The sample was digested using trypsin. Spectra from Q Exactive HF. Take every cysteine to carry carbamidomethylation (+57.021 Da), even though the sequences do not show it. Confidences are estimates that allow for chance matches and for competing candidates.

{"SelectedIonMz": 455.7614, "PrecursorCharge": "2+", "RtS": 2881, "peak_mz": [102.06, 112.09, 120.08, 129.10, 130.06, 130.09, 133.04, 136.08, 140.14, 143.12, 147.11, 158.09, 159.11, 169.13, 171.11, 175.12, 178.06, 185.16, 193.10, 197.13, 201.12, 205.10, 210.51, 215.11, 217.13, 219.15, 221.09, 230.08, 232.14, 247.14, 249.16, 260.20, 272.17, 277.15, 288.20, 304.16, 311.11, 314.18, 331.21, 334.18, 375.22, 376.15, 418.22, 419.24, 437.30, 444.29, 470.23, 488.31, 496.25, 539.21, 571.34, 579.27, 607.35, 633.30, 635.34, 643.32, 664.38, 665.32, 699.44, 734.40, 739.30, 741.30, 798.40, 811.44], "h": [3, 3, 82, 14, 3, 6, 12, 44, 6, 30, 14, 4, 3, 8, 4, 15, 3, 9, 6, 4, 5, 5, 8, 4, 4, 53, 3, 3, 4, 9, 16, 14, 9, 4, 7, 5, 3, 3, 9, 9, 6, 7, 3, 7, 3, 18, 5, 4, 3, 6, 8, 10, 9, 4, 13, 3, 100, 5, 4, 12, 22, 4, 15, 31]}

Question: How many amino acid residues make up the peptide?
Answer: 8 residues long.

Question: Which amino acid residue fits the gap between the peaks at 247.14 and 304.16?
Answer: The spacing comes out at 57.02. That corresponds to glycine (G), residue mass 57.02.

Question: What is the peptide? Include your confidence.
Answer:
#1 VFGYLVGR 0.99

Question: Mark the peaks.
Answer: {"112.09": "immonium R-NH3", "120.08": "immonium F", "136.08": "immonium Y", "158.09": "y1-NH3", "175.12": "y1", "193.10": "internal GY-CO", "205.10": "internal FG", "215.11": "y2-NH3", "219.15": "a2", "221.09": "internal GY", "232.14": "y2", "247.14": "b2", "249.16": "internal YL-CO", "277.15": "internal YL", "304.16": "b3", "314.18": "y3-NH3", "331.21": "y3", "334.18": "internal GYL", "444.29": "y4", "607.35": "y5", "664.38": "y6", "811.44": "y7"}

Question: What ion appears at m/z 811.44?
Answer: Assignment for m/z 811.44: y7, i.e. the last 7 residues (FGYLVGR), charge 1+.

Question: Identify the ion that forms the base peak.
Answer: Ion y6 is the peak at m/z 664.38: the last 6 residues (GYLVGR), charge 1+.